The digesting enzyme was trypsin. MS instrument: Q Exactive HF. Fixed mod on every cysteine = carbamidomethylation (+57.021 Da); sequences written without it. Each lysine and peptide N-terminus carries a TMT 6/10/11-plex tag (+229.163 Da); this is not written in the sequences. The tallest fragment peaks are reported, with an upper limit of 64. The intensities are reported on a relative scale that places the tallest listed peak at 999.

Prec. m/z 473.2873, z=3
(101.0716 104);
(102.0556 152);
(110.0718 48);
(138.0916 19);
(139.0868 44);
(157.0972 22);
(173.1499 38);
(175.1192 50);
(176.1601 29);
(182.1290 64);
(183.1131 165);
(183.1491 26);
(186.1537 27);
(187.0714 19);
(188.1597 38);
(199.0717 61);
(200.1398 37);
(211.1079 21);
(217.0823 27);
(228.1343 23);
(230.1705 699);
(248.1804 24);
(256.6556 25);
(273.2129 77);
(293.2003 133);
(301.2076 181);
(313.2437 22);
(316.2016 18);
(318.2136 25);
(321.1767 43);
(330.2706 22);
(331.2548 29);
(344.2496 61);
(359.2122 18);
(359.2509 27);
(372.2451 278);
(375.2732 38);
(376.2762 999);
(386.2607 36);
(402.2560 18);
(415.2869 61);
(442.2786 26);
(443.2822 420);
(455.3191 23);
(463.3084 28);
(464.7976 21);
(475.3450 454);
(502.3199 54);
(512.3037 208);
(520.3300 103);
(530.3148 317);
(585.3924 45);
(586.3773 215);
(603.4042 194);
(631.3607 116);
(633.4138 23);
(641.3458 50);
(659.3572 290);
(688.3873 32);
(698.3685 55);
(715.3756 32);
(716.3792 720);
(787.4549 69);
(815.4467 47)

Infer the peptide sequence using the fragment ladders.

The precursor is at m/z 473.2873, its charge is 3+, and its neutral mass is 1416.840 Da.

y series, C-terminal end first, starting from the mass of water plus a proton (19.018):
y1 376.2762: +357.2584 = K(+229.16)
y2 475.3450: +99.0688 = V
y3 603.4042: +128.0592 = Q
From: last y ion; to: whole peptide (MH+); difference: 814.44 = residues not identified by this step

b ladder, read from the N-terminal end, beginning with a proton (1.007):
b1 301.2076: +300.2003 = A with the terminal +229.16
b2 372.2451: +71.0375 = A
b3 443.2822: +71.0371 = A
b4 530.3148: +87.0326 = S
b5 659.3572: +129.0424 = E
b6 716.3792: +57.0220 = G
b7 815.4467: +99.0675 = V
Interval from the last b ion to the full peptide (MH+ less H2O): 584.39 = residues not identified by this step

For the matched peptide, AAASEGVQVK, the calculated mass is 1416.834 Da.

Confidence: confident, 99%
Assigned peaks: Q immonium at 101.0716; E immonium at 102.0556; int. GV at 157.0972; int. EG at 187.0714; int. SE-H2O at 199.0717; int. VQ-CO at 200.1398; int. SE at 217.0823; int. VQ at 228.1343; tag ion at 230.1705; a1 at 273.2129; b1 at 301.2076; a2 at 344.2496; y1-NH3 at 359.2509; b2 at 372.2451; y1 at 376.2762; a3 at 415.2869; b3 at 443.2822; y2 at 475.3450; a4 at 502.3199; b4-H2O at 512.3037; b4 at 530.3148; y3-H2O at 585.3924; y3-NH3 at 586.3773; y3 at 603.4042; a5 at 631.3607; b5-H2O at 641.3458; b5 at 659.3572; a6 at 688.3873; b6-H2O at 698.3685; b6 at 716.3792; a7 at 787.4549; b7 at 815.4467